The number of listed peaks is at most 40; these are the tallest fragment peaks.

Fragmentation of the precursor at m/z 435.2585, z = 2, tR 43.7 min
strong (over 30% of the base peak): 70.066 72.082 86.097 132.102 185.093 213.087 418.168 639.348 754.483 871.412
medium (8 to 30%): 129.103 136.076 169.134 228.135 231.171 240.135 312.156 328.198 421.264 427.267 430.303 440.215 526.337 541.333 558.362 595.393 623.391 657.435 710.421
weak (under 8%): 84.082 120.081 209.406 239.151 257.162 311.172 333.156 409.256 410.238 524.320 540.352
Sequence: DPVQKAVI
Probability: 0.75
Alternative assignments: DPVQKAVL, 0.20
Explained peaks (first sequence): 132.102 = y1, 231.171 = y2, 430.303 = y4, 558.362 = y5, 657.435 = y6, 754.483 = y7, 213.087 = b2, 312.156 = b3, 440.215 = b4, 639.348 = b6, 541.333 = y5-NH3, 311.172 = b6-H2O++, 185.093 = a2, 228.135 = internal-VQ, 257.162 = internal-QK, 328.198 = internal-QKA, 427.267 = internal-VQKA, 524.320 = internal-PVQKA, 623.391 = internal-PVQKAV, 70.066 = imm P, 72.082 = imm V, 84.082 = imm K-NH3, 86.097 = imm L/I

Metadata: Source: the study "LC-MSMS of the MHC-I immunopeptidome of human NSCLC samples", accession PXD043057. This one is from Homo sapiens. Recorded for this sample: material: lung tumor tissue; clinical group: non-small cell lung carcinoma; extract: MHC class I immunoprecipitation (W6/32), eluted peptides. Data were acquired on peptides that had not been treated with a protease. Spectrometer: orbitrap.